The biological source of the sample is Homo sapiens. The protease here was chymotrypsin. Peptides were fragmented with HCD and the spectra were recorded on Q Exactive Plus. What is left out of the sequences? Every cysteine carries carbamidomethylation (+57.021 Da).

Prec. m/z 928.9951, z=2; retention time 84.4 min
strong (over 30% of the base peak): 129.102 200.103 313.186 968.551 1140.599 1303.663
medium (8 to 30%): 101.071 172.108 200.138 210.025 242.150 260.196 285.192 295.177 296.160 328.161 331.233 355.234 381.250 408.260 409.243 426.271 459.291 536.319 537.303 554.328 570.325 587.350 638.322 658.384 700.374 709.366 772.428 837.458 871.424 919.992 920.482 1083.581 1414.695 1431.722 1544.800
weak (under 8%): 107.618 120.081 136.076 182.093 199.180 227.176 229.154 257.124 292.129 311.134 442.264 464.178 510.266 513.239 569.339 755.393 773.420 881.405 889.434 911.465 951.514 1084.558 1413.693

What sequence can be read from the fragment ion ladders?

Charge 2+ and m/z 928.9951 put the neutral mass of the precursor at 1855.976 Da.

y series, reading in from the C-terminus, initial value water plus a proton (19.018):
y2 260.196: +241.178 = a gap that could be K + L/I
y3 331.233: +71.037 = A
y4 459.291: +128.058 = Q
y5 587.350: +128.059 = Q
y6 658.384: +71.034 = A
y7 772.428: +114.044 = N
y9 968.551: +196.123 = a gap that could be P + V
y10 1083.581: +115.030 = D
y11 1140.599: +57.018 = G
y12 1303.663: +163.064 = Y
y13 1431.722: +128.059 = Q
y14 1544.800: +113.078 = L/I
From the end of the y ladder to the whole peptide (MH+): 312.18 = tentatively R + R

Stepping through the b ions from the N-terminus, beginning from a proton (1.007):
b2 200.103: +199.096 = a gap that could be A + Q
b3 313.186: +113.083 = L/I
b4 426.271: +113.085 = L/I
b5 554.328: +128.057 = Q
b(n) 889.434: +335.106 = an unresolved gap

So far the sequence reads <199.096>LLQYGD<196.123>NAQQA<241.178>, with masses in place of the unread parts. Any L could be I.

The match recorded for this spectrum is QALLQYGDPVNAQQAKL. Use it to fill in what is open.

- QA: calculated 199.096, observed 199.096
- PV: calculated 196.121, observed 196.123
- KL: calculated 241.179, observed 241.178
Its calculated mass is 1855.979 Da, and the precursor gives 1855.976.

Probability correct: 99%
Fragment assignments:
| m/z | ion |
|---|---|
| 101.071 | a1 |
| 136.076 | imm(Y) |
| 172.108 | a2 |
| 182.093 | b2-H2O |
| 199.180 | int LL-CO |
| 200.103 | b2 |
| 200.138 | int AK |
| 227.176 | int LL |
| 242.150 | int LQ |
| 257.124 | int QQ |
| 260.196 | y2 |
| 285.192 | a3 |
| 292.129 | int QY |
| 295.177 | b3-H2O |
| 296.160 | b3-NH3 |
| 313.186 | b3 |
| 328.161 | int AQQ |
| 331.233 | y3 |
| 355.234 | int LLQ |
| 408.260 | b4-H2O |
| 409.243 | b4-NH3 |
| 426.271 | b4 |
| 442.264 | y4-NH3 |
| 459.291 | y4 |
| 464.178 | int QYGD |
| 510.266 | int PVNAQ |
| 536.319 | b5-H2O |
| 537.303 | b5-NH3 |
| 554.328 | b5 |
| 570.325 | y5-NH3 |
| 587.350 | y5 |
| 638.322 | int PVNAQQ |
| 658.384 | y6 |
| 772.428 | y7 |
| 871.424 | b8-H2O |
| 889.434 | b8 |
| 919.992 | parent-H2O^2 |
| 920.482 | parent-NH3^2 |
| 968.551 | y9 |
| 1083.581 | y10 |
| 1140.599 | y11 |
| 1303.663 | y12 |
| 1414.695 | y13-NH3 |
| 1431.722 | y13 |
| 1544.800 | y14 |